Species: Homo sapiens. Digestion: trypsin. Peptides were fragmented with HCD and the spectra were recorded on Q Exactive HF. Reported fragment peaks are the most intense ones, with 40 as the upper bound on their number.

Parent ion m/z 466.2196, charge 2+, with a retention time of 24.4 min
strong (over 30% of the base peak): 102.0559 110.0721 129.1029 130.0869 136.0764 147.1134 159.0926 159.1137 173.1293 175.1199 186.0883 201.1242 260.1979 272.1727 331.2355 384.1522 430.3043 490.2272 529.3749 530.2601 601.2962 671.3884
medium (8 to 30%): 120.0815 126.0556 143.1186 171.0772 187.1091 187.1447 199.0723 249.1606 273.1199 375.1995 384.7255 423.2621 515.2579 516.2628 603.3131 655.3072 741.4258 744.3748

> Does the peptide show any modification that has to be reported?
None to report.

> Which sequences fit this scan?
GSWAEEPR
Probability: 0.98

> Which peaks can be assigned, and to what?
* 175.1199 = y1
* 272.1727 = y2
* 530.2601 = y4
* 601.2962 = y5
* 102.0559 = Imm-E
* 159.0926 = Imm-W

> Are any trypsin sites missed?
No site was missed.

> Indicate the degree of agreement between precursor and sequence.
From the calculated m/z, 466.2170, an error of +5.5 ppm follows.

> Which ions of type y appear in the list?
y1, y2, y4 and y5.